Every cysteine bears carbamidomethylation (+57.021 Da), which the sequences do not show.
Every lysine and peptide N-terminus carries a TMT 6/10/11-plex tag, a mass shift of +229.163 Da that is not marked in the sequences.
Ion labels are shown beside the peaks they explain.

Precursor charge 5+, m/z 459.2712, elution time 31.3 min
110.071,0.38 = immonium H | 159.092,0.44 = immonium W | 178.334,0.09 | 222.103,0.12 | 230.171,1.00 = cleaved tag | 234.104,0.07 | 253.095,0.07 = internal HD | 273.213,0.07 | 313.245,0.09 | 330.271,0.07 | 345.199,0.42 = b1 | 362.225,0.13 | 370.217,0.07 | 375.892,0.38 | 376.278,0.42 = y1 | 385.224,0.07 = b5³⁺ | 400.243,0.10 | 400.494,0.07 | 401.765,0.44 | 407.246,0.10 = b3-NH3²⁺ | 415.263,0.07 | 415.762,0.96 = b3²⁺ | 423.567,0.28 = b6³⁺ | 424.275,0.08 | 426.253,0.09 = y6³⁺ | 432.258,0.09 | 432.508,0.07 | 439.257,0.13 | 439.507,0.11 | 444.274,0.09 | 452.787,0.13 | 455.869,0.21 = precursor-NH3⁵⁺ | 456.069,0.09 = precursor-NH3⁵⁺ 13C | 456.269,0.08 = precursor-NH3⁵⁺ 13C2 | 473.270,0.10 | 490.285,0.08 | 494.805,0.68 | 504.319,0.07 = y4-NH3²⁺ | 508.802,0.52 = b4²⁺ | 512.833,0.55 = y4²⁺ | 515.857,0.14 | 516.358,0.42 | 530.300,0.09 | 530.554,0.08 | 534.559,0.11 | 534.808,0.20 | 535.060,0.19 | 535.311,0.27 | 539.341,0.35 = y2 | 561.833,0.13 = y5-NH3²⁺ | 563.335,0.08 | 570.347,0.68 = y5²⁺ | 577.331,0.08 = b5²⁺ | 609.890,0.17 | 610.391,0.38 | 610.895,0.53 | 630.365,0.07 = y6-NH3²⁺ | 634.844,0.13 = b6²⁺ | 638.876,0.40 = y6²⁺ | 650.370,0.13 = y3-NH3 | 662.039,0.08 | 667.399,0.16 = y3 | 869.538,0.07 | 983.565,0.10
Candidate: DQKWHDKQYK
Certainty: 0.99
Molecular formula: C94[13C]16H170N22[15N]4O26 | Theoretical neutral mass: 2291.3198 Da | Backbone bonds with an ion: 8 of 9 | Protein's organism: Homo sapiens | Observed mass: 2291.320 Da

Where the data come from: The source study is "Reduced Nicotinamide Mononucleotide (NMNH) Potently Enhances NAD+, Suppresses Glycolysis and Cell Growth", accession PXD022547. Organism of origin: Homo sapiens. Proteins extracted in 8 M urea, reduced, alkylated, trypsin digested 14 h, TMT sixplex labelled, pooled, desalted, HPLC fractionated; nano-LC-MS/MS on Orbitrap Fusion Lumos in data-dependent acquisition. Conditions of this sample: material: cultured cells. Enzyme used for proteolysis: trypsin. Acquisition details: instrument Orbitrap Fusion Lumos, fragmentation HCD.